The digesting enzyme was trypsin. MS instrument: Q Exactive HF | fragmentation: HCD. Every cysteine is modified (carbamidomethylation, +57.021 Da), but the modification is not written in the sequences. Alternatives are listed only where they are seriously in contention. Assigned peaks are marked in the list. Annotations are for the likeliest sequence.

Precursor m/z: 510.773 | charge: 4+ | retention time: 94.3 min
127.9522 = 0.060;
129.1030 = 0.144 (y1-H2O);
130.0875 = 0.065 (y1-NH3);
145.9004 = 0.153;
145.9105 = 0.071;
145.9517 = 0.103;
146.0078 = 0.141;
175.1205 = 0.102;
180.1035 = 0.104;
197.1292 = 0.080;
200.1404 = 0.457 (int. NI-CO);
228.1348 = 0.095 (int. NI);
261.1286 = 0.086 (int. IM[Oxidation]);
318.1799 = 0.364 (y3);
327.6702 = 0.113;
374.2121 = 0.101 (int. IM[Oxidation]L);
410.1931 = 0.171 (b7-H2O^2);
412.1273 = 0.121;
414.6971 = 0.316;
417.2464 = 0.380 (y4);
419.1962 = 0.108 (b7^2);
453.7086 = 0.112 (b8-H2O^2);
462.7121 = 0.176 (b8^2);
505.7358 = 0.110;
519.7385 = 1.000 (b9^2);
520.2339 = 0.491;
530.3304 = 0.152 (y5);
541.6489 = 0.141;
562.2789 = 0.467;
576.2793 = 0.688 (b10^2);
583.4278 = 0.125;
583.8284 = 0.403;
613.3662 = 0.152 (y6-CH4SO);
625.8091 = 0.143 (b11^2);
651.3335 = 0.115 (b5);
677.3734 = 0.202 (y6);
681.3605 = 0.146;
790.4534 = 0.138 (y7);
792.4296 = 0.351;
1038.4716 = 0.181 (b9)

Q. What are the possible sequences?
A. {"ELRDHADSNIVIM[Oxidation]LVGNK": "very high, 99%"}

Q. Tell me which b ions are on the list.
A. b5, b7, b8, b9, b10 and b11.

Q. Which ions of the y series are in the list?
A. y3, y4, y5, y6 and y7.

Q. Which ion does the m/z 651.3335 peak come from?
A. It is b5 at m/z 651.3335: the first 5 residues (ELRDH), charge 1+.